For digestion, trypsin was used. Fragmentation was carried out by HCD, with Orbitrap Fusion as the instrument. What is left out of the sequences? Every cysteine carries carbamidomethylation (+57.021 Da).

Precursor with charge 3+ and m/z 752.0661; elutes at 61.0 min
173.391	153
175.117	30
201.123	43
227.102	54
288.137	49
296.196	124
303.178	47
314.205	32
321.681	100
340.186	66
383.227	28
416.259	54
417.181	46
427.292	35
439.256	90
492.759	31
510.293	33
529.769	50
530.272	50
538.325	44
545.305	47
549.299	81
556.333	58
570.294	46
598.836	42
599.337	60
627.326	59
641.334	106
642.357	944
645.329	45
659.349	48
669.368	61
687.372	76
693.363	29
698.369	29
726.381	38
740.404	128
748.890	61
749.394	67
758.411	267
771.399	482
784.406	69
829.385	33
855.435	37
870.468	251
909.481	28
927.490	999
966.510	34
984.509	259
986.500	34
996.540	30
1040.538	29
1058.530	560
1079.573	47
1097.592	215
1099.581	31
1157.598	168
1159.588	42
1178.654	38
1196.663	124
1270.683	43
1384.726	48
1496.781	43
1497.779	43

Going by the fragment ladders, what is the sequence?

Precursor m/z = 752.0661, charge = 3+, neutral mass = 2253.176 Da.

Stepping through the y ions from the C-terminus, beginning from water plus a proton (19.018):
y1 175.117: +156.099 = R
y2 303.178: +128.061 = Q
y3 416.259: +113.081 = L/I
y4 545.305: +129.046 = E
y5 642.357: +97.052 = P
y6 771.399: +129.042 = E
y7 870.468: +99.069 = V
y8 927.490: +57.022 = G
y9 1058.530: +131.040 = M
y10 1157.598: +99.068 = V
y11 1270.683: +113.085 = L/I
y13 1496.781: +226.098 = possibly E + P
The gap from the last y ion to the whole peptide (MH+) is 757.40, which corresponds to an unread stretch

The b series is read from the N-terminus and starts from a proton (1.007):
b2 201.123: +200.116 = possibly L/I + S, or T + V
b3 314.205: +113.082 = L/I
b4 427.292: +113.087 = L/I
b5 556.333: +129.041 = E
b6 687.372: +131.039 = M
b7 758.411: +71.039 = A
b9 984.509: +226.098 = possibly E + P
b10 1097.592: +113.083 = L/I
b11 1196.663: +99.071 = V
b13 1384.726: +188.063 = possibly G + M, or S + T

So far the sequence reads <gap 200.116>LLEMA<gap 226.098>LVMGVEPELQR, with masses in place of the unread parts. L = Leu or Ile.

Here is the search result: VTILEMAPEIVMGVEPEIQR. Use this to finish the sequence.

The gap of 200.116 is VT, calculated 200.116.
The gap of 226.098 is PE, calculated 226.095.
Calculated mass 2253.175 Da; observed 2253.176 Da.

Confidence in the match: confident
Ions assigned:
y8	927.49
y5	642.36
y9	1058.53
y6	771.40
b7	758.41
b9	984.51
y7	870.47
b10	1097.59
y10	1157.60
b7-18	740.40
b3-18	296.20
b11	1196.66
y5^2	321.68
internal PEIV	439.26
b6	687.37
y14^2	784.41
y13^2 iso1	749.39
internal PEI	340.19
b6-18	669.37
y13^2	748.89
y11-17^2	627.33
b5	556.33
internal PE	227.10
y3	416.26
y9^2 iso1	530.27
y9^2	529.77
internal VMG	288.14
b13	1384.73
y4	545.31
b10-18	1079.57
y2	303.18
internal MGVE	417.18
y10-18^2	570.29
b5-18	538.33
y11	1270.68
b2	201.12
y13 iso1	1497.78
y13	1496.78
b11-18	1178.65
b4	427.29
b3	314.21
y1	175.12
y8-18	909.48